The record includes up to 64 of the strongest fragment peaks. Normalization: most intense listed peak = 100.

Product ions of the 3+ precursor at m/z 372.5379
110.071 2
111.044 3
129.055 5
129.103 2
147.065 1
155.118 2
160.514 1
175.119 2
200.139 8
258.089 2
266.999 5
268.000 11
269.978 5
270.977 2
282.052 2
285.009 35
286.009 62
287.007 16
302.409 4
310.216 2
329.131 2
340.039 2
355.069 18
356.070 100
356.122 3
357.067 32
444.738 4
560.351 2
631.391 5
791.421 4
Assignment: NIPC(cam)AVTK(cam)R (confidence 40%)
Precursor neutral mass: 1114.592 Da
Ions assigned:
175.119: y1
200.139: a2
444.738: y7^2
560.351: y4
631.391: y5
791.421: y6

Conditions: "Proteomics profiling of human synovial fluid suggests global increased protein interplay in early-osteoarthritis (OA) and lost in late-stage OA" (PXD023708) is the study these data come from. Organism: Homo sapiens. Sample details: material: synovial fluid; clinical group: knee osteoarthritis. Enzymatic digestion was performed using trypsin. Run on Q Exactive HF-X, fragmented with HCD.